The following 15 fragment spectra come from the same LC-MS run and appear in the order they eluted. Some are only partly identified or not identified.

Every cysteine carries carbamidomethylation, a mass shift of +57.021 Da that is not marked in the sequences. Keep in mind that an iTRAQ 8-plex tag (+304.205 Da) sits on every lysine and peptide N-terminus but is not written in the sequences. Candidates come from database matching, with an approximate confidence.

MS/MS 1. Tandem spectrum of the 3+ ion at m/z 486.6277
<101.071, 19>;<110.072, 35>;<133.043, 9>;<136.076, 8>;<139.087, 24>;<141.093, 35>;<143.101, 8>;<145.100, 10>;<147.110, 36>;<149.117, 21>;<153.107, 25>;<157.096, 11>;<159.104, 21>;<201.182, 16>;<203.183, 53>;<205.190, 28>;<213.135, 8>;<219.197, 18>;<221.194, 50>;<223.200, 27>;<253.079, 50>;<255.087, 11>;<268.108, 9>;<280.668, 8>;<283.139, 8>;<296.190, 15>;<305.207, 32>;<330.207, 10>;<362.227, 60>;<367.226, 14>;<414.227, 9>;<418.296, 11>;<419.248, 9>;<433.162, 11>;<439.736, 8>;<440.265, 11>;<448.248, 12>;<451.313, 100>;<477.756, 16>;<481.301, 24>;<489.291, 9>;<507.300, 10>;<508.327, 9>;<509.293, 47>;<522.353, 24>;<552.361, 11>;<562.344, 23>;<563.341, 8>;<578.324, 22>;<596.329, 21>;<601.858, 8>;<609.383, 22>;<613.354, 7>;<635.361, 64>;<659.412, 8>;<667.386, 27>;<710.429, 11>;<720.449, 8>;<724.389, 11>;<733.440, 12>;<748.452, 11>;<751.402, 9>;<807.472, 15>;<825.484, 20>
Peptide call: TTAGLTGTK, 0.99
Explained peaks: 296.190 -> y(3)-18^2, 451.313 -> y(1), 489.291 -> b(2)-18, 507.300 -> b(2), 552.361 -> y(2), 609.383 -> y(3), 635.361 -> b(4), 710.429 -> y(4), 720.449 -> a(5), 748.452 -> b(5)

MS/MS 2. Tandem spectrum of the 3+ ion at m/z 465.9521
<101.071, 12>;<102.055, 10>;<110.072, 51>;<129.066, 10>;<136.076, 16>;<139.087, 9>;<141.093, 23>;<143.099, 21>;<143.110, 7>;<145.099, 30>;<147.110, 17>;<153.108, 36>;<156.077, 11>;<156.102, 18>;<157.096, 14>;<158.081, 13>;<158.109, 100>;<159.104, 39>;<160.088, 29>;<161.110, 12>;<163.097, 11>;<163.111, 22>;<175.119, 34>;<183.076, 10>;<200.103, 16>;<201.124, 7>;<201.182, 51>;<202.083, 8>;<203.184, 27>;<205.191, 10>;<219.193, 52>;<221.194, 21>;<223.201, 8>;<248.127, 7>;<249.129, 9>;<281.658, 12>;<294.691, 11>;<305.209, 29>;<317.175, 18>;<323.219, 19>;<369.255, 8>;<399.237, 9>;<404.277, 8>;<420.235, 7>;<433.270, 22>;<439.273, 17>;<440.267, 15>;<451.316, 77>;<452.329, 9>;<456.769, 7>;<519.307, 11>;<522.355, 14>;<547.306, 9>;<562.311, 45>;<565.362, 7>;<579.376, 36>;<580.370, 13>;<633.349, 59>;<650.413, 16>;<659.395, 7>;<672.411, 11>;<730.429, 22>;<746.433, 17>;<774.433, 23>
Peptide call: QEALAGAK, 0.99
Explained peaks: 101.071 -> imm(Q), 102.055 -> imm(E), 200.103 -> AGA internal, 433.270 -> b(1), 451.316 -> y(1), 522.355 -> y(2), 562.311 -> b(2), 579.376 -> y(3), 633.349 -> b(3), 650.413 -> y(4), 746.433 -> b(4)

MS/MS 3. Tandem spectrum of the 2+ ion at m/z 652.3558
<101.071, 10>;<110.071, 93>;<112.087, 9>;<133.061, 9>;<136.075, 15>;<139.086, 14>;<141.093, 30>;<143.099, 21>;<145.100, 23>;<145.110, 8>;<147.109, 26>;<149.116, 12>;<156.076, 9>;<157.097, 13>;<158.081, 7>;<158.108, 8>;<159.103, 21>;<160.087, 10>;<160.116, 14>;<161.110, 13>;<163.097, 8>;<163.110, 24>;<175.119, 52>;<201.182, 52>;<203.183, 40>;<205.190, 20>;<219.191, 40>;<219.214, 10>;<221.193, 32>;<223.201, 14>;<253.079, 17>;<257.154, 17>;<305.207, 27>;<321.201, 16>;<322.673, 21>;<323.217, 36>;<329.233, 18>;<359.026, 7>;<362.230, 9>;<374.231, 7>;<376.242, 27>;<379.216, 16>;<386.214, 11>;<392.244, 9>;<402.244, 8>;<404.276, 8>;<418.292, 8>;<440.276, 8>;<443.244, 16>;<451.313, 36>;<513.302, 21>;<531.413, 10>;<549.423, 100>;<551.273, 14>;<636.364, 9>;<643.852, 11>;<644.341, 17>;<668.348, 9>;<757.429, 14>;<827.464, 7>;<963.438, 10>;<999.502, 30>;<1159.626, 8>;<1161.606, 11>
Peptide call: SMIHELNR, 0.90
Explained peaks: 110.071 -> imm(H), 112.087 -> imm(R-17), 175.119 -> y(1), 392.244 -> b(1), 402.244 -> y(3), 636.364 -> b(3), 643.852 -> precursor-17^2, 668.348 -> y(5)

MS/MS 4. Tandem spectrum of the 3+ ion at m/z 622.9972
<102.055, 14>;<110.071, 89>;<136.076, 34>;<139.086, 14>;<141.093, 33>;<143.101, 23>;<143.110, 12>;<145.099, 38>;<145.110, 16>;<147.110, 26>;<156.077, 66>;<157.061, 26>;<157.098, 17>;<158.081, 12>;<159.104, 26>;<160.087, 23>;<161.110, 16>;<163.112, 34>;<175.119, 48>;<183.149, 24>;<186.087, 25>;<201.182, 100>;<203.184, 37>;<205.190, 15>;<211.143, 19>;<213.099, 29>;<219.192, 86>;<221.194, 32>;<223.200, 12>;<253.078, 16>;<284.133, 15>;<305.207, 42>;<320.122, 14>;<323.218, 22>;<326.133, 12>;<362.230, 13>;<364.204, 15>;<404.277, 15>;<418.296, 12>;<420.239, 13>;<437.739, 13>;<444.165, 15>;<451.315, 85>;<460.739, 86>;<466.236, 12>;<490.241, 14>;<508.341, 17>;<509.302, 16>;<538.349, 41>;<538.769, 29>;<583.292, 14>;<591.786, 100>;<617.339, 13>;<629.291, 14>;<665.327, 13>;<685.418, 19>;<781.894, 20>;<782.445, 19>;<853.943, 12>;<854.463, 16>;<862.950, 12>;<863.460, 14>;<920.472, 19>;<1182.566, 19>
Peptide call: RGTGEDFDFSK, 0.90
Explained peaks: 102.055 -> imm(E), 451.315 -> y(1), 460.739 -> b(6)^2, 538.349 -> y(2), 591.786 -> b(8)^2, 665.327 -> b(9)^2, 685.418 -> y(3), 920.472 -> b(6), 1182.566 -> b(8)

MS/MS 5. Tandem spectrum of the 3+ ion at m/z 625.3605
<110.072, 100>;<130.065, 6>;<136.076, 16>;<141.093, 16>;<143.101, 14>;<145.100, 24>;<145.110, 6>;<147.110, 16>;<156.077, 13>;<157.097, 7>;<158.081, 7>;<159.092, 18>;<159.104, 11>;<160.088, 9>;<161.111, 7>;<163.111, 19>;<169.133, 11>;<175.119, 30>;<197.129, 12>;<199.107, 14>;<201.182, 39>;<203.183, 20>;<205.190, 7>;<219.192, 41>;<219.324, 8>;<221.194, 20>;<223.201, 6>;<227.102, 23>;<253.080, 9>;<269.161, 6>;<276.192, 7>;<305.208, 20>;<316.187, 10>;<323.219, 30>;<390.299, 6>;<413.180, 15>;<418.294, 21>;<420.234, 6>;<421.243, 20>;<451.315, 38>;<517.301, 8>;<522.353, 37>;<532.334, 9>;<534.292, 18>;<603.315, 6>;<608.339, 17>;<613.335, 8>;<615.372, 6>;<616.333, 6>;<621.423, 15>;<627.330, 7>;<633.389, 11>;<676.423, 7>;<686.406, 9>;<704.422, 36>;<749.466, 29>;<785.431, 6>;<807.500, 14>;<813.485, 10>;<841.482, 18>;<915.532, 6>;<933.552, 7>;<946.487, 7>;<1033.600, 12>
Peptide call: INTAHPEWVAK, 0.99
Explained peaks: 110.072 -> imm(H), 159.092 -> imm(W), 390.299 -> a(1), 413.180 -> PEW internal, 418.294 -> b(1), 421.243 -> b(5)^2, 451.315 -> y(1), 517.301 -> y(6)^2, 522.353 -> y(2), 532.334 -> b(2), 534.292 -> b(7)^2, 615.372 -> b(3)-18, 621.423 -> y(3), 627.330 -> b(8)^2, 633.389 -> b(3), 676.423 -> a(4), 686.406 -> b(4)-18, 704.422 -> b(4), 807.500 -> y(4), 813.485 -> a(5), 841.482 -> b(5), 1033.600 -> y(6)

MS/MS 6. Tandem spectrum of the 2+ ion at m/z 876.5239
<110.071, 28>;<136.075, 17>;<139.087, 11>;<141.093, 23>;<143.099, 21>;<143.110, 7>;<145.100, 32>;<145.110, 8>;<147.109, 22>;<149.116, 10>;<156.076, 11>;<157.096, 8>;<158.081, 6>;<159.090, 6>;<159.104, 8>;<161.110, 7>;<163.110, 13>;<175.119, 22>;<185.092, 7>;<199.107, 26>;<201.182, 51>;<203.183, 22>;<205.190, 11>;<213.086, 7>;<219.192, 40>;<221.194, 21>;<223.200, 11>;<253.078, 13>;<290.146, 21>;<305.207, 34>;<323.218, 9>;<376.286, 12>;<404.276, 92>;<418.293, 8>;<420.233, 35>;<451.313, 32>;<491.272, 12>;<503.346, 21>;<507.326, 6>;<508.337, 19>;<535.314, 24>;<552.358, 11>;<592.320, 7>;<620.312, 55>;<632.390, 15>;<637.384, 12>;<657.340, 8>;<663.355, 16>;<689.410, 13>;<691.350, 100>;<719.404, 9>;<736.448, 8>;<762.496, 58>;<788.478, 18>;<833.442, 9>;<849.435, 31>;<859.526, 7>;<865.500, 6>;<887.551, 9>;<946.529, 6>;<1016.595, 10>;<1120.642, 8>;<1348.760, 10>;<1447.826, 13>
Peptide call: VVEGVVEVEGK, 0.99
Explained peaks: 376.286 -> a(1), 404.276 -> b(1), 451.313 -> y(1), 503.346 -> b(2), 508.337 -> y(2), 632.390 -> b(3), 637.384 -> y(3), 689.410 -> b(4), 736.448 -> y(4), 788.478 -> b(5), 865.500 -> y(5), 887.551 -> b(6), 1016.595 -> b(7), 1120.642 -> y(8), 1348.760 -> y(10)

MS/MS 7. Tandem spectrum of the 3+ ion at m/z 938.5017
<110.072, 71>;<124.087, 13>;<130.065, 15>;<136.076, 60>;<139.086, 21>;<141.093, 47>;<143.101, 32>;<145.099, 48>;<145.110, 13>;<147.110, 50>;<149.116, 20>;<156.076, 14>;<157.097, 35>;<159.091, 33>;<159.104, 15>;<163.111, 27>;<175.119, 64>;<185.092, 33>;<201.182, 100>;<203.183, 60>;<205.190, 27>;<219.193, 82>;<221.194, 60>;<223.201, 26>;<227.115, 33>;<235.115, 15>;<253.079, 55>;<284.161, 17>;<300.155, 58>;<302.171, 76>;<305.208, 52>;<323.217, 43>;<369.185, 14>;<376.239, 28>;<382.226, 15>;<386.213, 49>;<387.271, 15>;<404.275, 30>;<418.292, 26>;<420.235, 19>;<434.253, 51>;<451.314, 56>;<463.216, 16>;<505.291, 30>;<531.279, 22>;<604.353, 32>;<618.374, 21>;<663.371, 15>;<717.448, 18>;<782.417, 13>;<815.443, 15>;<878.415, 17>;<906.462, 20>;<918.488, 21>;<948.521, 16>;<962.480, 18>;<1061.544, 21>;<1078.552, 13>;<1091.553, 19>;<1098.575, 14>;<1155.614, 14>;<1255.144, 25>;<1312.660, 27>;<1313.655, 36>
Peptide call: EALGGADSGLKDFESATGIPNR, 0.90
Explained peaks: 175.119 -> y(1), 369.185 -> y(3)-17, 386.213 -> y(3), 434.253 -> b(1), 505.291 -> b(2), 618.374 -> b(3), 815.443 -> y(8), 918.488 -> b(7), 948.521 -> y(15)^2, 1061.544 -> y(18)-17^2, 1091.553 -> y(10), 1098.575 -> y(19)^2

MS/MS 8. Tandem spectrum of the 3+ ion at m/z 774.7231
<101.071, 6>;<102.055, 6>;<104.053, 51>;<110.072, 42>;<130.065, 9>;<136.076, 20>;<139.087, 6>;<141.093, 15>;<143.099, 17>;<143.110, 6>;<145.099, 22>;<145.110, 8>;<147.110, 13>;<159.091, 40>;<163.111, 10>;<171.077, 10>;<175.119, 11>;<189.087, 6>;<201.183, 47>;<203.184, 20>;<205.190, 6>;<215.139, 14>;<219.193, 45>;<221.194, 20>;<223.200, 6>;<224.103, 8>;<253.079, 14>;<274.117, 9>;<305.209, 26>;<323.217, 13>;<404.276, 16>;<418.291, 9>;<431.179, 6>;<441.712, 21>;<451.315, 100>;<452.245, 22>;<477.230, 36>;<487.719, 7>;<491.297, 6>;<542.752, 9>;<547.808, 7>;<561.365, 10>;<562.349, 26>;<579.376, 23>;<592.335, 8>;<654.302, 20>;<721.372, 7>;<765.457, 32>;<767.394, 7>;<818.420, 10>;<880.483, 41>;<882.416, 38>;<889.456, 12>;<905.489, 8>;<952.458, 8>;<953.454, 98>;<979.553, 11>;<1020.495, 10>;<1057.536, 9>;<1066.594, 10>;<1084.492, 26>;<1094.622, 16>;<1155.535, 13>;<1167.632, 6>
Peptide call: M[+15.9949]SDLDAMATSVDWQK, 0.99
Explained peaks: 101.071 -> imm(Q), 104.053 -> imm(M), 159.091 -> imm(W), 171.077 -> TS-18 internal, 189.087 -> TS internal, 431.179 -> SDLD internal, 451.315 -> y(1), 452.245 -> b(1), 561.365 -> y(2)-18, 562.349 -> y(2)-17, 579.376 -> y(2), 654.302 -> b(3), 765.457 -> y(3), 767.394 -> b(4), 818.420 -> b(5)-64, 880.483 -> y(4), 882.416 -> b(5), 889.456 -> b(6)-64, 953.454 -> b(6), 979.553 -> y(5), 1020.495 -> b(7)-64, 1066.594 -> y(6), 1084.492 -> b(7), 1155.535 -> b(8), 1167.632 -> y(7)

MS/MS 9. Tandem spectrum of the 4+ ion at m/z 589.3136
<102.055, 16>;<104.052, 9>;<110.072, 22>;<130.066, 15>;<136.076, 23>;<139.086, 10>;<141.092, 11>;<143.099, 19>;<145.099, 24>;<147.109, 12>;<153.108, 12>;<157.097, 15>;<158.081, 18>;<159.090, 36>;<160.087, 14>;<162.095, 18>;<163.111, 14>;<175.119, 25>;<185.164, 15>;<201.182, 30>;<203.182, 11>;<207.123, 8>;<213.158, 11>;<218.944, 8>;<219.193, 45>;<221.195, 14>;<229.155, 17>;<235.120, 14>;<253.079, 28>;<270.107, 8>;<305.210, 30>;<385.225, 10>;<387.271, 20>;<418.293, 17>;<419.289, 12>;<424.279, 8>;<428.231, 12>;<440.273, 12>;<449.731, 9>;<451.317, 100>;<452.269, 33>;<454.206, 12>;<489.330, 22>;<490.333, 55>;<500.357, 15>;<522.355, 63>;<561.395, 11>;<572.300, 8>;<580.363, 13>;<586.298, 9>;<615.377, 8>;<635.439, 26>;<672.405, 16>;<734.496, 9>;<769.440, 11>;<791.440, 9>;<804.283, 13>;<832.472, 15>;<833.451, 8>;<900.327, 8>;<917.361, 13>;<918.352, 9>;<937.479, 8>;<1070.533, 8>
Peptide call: FIGEGEPHIDGEPGDLVIR, 0.90
Explained peaks: 102.055 -> imm(E), 110.072 -> imm(H), 175.119 -> y(1), 305.210 -> intact tag, 385.225 -> y(7)^2, 387.271 -> y(3), 424.279 -> a(1), 452.269 -> b(1), 500.357 -> y(4), 586.298 -> b(8)^2, 615.377 -> y(5), 672.405 -> y(6), 769.440 -> y(7), 937.479 -> b(6), 1070.533 -> y(10)

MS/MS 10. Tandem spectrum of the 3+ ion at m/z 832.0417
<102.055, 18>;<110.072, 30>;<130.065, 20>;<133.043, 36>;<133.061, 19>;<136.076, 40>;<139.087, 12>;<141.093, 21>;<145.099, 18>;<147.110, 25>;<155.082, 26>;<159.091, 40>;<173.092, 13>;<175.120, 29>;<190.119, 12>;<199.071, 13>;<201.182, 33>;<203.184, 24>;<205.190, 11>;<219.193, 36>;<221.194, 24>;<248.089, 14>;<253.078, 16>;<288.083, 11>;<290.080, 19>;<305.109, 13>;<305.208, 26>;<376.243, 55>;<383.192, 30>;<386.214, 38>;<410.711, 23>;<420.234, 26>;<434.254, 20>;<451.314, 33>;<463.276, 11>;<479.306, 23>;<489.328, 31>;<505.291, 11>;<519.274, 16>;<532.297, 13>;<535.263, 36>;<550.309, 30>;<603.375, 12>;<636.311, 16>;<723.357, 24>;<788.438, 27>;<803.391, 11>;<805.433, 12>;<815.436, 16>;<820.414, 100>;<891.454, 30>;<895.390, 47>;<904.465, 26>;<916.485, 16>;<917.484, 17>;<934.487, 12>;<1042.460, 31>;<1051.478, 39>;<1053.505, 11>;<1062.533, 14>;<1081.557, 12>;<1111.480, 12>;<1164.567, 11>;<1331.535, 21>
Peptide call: DNTSGDFCELCAPGFVMNR, 0.90
Explained peaks: 102.055 -> imm(E), 133.043 -> imm(C(cam)), 175.120 -> y(1), 410.711 -> y(7)^2, 420.234 -> b(1), 519.274 -> y(4), 723.357 -> y(6), 803.391 -> y(7)-17, 820.414 -> y(7), 891.454 -> y(8), 1051.478 -> y(9), 1164.567 -> y(10)

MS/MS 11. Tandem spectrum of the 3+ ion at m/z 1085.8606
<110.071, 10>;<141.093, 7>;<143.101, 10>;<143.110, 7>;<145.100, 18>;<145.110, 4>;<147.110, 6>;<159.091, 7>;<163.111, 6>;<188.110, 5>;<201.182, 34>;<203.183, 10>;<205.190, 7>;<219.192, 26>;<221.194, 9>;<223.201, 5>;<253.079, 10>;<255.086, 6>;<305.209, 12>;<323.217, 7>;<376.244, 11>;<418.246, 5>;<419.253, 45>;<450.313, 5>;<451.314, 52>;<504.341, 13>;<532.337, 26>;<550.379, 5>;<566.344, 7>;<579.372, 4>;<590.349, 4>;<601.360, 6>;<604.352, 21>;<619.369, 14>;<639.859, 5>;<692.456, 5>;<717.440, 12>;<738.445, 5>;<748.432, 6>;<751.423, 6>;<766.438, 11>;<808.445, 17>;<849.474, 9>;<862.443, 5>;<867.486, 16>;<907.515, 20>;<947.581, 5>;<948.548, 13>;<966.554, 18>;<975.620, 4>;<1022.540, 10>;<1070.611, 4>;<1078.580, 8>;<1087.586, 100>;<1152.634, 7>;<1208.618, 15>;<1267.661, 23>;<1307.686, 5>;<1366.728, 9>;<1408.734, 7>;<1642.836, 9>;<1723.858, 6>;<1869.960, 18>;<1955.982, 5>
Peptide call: THYGGPWGM[+15.9949]NEDYATDYWLQVK, 0.60 or other, 0.40
Explained peaks: 110.071 -> imm(H), 159.091 -> imm(W), 451.314 -> y(1), 550.379 -> y(2)

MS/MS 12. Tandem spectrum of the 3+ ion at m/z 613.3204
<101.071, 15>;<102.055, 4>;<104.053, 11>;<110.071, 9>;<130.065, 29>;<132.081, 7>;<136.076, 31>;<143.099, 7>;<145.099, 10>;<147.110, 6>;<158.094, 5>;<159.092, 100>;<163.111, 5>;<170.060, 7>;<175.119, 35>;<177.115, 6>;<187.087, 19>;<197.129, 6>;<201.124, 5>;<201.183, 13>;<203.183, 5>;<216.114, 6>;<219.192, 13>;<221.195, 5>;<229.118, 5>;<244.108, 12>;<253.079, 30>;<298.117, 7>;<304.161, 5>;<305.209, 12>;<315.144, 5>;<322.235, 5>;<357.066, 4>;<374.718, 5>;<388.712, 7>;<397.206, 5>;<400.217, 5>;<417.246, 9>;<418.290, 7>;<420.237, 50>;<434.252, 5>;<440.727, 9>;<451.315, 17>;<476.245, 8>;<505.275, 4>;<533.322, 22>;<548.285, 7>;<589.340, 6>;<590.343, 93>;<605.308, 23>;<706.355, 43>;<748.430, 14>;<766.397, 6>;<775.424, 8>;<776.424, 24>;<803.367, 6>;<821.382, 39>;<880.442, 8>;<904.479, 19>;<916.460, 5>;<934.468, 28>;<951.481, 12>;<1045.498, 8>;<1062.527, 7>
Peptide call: DLGWQLDTGMLER, 0.99
Explained peaks: 101.071 -> imm(Q), 102.055 -> imm(E), 104.053 -> imm(M), 158.094 -> y(1)-17, 159.092 -> imm(W), 175.119 -> y(1), 201.124 -> LD-28 internal, 216.114 -> GW-28 internal, 229.118 -> LD internal, 244.108 -> GW internal, 304.161 -> y(2), 315.144 -> WQ internal, 400.217 -> y(3)-17, 417.246 -> y(3), 420.237 -> b(1), 533.322 -> b(2), 548.285 -> y(4), 590.343 -> b(3), 605.308 -> y(5), 706.355 -> y(6), 748.430 -> a(4), 776.424 -> b(4), 803.367 -> y(7)-18, 821.382 -> y(7), 904.479 -> b(5), 916.460 -> y(8)-18, 934.468 -> y(8), 1045.498 -> y(9)-17, 1062.527 -> y(9)

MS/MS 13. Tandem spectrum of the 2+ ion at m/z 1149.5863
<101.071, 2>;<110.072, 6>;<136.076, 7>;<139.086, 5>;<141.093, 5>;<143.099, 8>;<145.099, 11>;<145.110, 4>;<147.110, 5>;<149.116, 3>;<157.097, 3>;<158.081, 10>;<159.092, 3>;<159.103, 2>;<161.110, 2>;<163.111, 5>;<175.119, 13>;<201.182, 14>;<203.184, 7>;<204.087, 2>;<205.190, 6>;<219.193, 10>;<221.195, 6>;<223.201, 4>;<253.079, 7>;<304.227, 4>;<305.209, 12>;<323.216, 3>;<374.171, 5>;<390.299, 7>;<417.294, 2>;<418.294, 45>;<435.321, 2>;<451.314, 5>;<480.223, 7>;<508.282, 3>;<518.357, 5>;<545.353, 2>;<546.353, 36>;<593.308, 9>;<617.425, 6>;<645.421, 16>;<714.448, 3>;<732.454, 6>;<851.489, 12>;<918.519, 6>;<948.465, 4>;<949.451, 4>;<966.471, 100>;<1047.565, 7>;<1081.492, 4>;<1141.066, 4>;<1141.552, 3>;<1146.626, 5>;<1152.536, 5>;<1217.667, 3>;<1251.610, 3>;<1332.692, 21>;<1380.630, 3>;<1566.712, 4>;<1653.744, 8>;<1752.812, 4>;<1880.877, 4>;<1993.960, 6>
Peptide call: LQVSGEEVADPFEISSMR, 0.99
Explained peaks: 101.071 -> imm(Q), 175.119 -> y(1), 374.171 -> PFE internal, 390.299 -> a(1), 418.294 -> b(1), 480.223 -> y(4), 518.357 -> a(2), 546.353 -> b(2), 593.308 -> y(5), 617.425 -> a(3), 645.421 -> b(3), 714.448 -> b(4)-18, 732.454 -> b(4), 918.519 -> b(6), 948.465 -> y(8)-18, 949.451 -> y(8)-17, 966.471 -> y(8), 1047.565 -> b(7), 1081.492 -> y(9), 1141.066 -> precursor-17^2, 1146.626 -> b(8), 1152.536 -> y(10), 1217.667 -> b(9), 1251.610 -> y(11), 1332.692 -> b(10), 1380.630 -> y(12), 1566.712 -> y(14), 1653.744 -> y(15), 1752.812 -> y(16), 1880.877 -> y(17)

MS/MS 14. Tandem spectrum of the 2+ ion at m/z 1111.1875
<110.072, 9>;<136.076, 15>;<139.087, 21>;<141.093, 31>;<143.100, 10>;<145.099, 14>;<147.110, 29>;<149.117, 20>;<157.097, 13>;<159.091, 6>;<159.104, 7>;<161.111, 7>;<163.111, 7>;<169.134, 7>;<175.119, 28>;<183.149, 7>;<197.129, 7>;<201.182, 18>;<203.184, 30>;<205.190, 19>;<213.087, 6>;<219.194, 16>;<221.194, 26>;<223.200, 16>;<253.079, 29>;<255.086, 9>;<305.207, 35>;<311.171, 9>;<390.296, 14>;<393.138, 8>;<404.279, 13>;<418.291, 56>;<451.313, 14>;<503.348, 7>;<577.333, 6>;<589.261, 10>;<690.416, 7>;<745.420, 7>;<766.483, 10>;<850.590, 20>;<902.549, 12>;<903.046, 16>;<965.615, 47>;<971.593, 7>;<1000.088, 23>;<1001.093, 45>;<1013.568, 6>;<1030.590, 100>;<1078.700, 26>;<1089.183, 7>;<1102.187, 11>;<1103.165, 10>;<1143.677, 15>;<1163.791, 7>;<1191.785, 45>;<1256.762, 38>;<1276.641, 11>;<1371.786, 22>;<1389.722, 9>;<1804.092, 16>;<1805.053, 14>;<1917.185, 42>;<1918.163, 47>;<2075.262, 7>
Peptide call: IKDLIPSGVLTSLTR, 0.99
Explained peaks: 175.119 -> y(1), 390.296 -> a(1), 418.291 -> b(1), 577.333 -> y(5), 690.416 -> y(6), 766.483 -> b(9)^2, 850.590 -> b(2), 902.549 -> y(14)^2, 903.046 -> y(14)^2 M+1, 965.615 -> b(3), 1013.568 -> y(10)-17, 1030.590 -> y(10), 1078.700 -> b(4), 1102.187 -> precursor-18^2, 1143.677 -> y(11), 1163.791 -> a(5), 1191.785 -> b(5), 1256.762 -> y(12), 1371.786 -> y(13), 1804.092 -> y(14)

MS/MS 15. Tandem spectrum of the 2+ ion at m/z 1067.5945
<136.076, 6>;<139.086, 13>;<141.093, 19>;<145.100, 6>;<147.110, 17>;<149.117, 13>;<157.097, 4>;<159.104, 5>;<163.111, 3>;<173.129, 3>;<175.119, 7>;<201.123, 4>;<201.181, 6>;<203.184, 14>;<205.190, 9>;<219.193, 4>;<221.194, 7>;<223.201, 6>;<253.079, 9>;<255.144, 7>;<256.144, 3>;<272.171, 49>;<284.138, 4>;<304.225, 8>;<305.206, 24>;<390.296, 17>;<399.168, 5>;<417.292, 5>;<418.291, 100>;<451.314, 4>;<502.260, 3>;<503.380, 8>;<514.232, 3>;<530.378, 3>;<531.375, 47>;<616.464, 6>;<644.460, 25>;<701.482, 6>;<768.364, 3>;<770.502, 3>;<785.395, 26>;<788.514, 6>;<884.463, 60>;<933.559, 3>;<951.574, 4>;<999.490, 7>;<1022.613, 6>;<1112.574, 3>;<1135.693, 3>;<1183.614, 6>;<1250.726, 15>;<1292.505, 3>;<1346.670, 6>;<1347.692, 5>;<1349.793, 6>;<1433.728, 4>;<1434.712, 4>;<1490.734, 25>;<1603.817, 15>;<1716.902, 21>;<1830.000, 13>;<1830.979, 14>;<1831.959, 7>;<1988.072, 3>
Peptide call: ILLGSYALDVPWTEPR, 0.99
Explained peaks: 136.076 -> imm(Y), 175.119 -> y(1), 255.144 -> y(2)-17, 256.144 -> PW-28 internal, 272.171 -> y(2), 284.138 -> PW internal, 390.296 -> a(1), 418.291 -> b(1), 502.260 -> y(4), 503.380 -> a(2), 514.232 -> PWTE internal, 531.375 -> b(2), 616.464 -> a(3), 644.460 -> b(3), 701.482 -> b(4), 768.364 -> y(6)-17, 770.502 -> b(5)-18, 785.395 -> y(6), 788.514 -> b(5), 884.463 -> y(7), 933.559 -> b(6)-18, 951.574 -> b(6), 999.490 -> y(8), 1022.613 -> b(7), 1112.574 -> y(9), 1135.693 -> b(8), 1183.614 -> y(10), 1250.726 -> b(9), 1346.670 -> y(11), 1349.793 -> b(10), 1433.728 -> y(12), 1490.734 -> y(13), 1603.817 -> y(14), 1716.902 -> y(15)

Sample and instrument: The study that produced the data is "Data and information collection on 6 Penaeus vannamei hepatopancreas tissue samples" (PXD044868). Source species: Penaeus vannamei. Hepatopancreas protein extraction, iTRAQ labelling of pooled subgroups (3 per group), LC-MS/MS on a Q Exactive HF. Experimental condition: material: hepatopancreas; treatment: white spot syndrome virus infection; time: 12 h post infection. The peptides result from digestion with trypsin. Acquisition instrument: Q Exactive HF.